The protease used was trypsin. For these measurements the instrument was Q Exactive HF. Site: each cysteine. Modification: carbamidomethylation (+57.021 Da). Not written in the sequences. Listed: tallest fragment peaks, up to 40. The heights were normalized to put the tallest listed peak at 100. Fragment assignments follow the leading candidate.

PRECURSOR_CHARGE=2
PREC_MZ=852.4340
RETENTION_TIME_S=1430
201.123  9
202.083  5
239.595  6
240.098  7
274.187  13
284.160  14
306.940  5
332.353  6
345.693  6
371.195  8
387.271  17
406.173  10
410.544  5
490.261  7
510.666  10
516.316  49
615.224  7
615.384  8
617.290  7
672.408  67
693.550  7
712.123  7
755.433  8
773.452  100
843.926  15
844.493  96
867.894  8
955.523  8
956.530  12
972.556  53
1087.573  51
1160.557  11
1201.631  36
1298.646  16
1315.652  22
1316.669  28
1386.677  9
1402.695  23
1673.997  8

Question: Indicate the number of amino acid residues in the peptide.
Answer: It has 16 residues.

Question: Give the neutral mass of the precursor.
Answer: M = (m/z − 1.00728) × 2 = 1702.853 Da.

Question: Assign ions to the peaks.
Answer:
- y2, 274.187
- y3, 387.271
- y4, 516.316
- y5, 615.384
- y6, 672.408
- y7, 773.452
- y8, 844.493
- y9, 972.556
- y10, 1087.573
- y11, 1201.631
- y12, 1315.652
- y13, 1402.695
- b2, 201.123
- b6, 617.290
- y7-H2O, 755.433
- y9-NH3, 955.523
- y12-NH3, 1298.646
- b3-H2O, 284.160
- b4-H2O, 371.195
- p-NH3^2, 843.926
- SN internal, 202.083

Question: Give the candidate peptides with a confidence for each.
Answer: LSTSNNDQATGVEIVR (99%)